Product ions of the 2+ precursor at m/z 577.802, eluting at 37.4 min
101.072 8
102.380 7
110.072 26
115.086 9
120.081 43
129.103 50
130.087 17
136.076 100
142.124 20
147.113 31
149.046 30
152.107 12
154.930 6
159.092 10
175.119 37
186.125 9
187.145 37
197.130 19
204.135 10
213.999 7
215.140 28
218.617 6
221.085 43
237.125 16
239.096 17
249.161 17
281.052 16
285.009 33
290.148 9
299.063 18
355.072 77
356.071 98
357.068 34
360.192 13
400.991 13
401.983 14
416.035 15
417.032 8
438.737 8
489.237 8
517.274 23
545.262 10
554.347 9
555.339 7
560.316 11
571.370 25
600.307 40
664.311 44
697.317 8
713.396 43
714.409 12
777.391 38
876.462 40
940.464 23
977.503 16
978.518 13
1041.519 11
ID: LTYIM(ox)NLDR (0.99)
Modifications: oxidation on M5
Elemental formula: C50H83N13O16S
Theoretical neutral mass: 1153.5801 Da
Matched intensity: 34%
Cleavages seen: 7 of 8
Organism: Saccharomyces cerevisiae
Measured neutral mass: 1153.589 Da
Order not fixed by the main ion series: N6-L7
Assignments: imm Y 136.076, y(1) 175.119, a(2) 187.145, b(2)-H2O 197.130, b(2) 215.140, y(2) 290.148, b(3)-H2O 360.192, y(4) 517.274, y(5) 664.311, y(6)-CH4SO 713.396, y(6) 777.391, y(7)-CH4SO 876.462, y(7) 940.464, y(8) 1041.519

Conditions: Species of origin: Saccharomyces cerevisiae. Digestion enzyme: trypsin. Fragmentation was done with HCD.